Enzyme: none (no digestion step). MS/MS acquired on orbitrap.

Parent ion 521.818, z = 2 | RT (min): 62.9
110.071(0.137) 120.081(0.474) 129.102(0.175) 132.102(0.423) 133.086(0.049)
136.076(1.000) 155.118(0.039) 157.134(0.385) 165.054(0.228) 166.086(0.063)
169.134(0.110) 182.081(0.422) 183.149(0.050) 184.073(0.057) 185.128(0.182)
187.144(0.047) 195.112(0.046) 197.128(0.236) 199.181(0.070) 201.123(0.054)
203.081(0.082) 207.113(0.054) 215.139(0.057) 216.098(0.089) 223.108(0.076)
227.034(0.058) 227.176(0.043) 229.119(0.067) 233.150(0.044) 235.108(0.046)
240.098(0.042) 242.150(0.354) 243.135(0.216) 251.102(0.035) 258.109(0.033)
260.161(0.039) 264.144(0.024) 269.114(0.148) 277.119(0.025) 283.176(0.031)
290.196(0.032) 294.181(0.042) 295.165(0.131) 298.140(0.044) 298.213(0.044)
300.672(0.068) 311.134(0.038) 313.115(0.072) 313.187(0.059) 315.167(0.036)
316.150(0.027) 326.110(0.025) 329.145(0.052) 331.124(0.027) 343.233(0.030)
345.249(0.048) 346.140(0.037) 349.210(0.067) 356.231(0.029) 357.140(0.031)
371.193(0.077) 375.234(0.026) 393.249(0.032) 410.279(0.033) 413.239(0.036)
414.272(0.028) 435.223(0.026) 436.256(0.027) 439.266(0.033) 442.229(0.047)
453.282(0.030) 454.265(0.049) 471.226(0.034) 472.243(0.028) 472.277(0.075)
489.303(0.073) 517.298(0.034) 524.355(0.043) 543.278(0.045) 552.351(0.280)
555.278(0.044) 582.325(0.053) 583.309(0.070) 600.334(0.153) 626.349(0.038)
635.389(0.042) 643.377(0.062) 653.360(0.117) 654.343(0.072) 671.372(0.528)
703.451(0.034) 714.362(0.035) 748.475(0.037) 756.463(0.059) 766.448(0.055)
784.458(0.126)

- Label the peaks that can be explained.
  132.102 -> y1, 295.165 -> y2, 356.231 -> b3, 453.282 -> b4, 552.351 -> b5, 748.475 -> b7, 436.256 -> b4-17, 524.355 -> a5, 294.181 -> int(PVP), 393.249 -> int(PVPV), 136.076 -> immonium Y

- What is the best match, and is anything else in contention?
  KNLPVPVYL, probability 0.90

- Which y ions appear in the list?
  y1 and y2.

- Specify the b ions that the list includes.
  b3, b4, b5 and b7.

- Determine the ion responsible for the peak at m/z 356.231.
  The peak at m/z 356.231 comes from b3, that is, the first 3 residues (KNL), charge 1+.